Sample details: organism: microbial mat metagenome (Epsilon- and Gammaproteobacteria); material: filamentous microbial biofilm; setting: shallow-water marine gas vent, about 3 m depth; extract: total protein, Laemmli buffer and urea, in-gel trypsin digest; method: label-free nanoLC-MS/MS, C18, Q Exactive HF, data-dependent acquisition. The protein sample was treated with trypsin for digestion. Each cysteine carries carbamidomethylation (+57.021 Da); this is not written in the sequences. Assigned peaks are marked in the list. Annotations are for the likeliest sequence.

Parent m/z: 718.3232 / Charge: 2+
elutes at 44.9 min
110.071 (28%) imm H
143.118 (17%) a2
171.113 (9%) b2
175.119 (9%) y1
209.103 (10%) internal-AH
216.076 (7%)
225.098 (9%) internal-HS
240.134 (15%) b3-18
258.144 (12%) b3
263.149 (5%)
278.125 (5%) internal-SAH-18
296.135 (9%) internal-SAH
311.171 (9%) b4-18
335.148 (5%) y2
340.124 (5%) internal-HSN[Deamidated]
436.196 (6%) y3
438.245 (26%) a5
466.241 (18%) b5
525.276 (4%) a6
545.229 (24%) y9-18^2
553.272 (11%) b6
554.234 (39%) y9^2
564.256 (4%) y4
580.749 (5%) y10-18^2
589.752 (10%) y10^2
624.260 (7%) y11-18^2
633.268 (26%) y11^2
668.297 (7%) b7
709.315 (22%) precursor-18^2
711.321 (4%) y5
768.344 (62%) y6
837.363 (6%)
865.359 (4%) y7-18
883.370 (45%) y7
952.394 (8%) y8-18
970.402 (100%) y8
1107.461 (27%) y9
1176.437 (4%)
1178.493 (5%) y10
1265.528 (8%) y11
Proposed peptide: GISAHSN[Deamidated]GFQTCR 99%
Molecular formula: C58H90N20O21S | Monoisotopic mass: 1434.6310 Da | Share of listed intensity explained: 97% | Cleavages seen: 11 of 12 | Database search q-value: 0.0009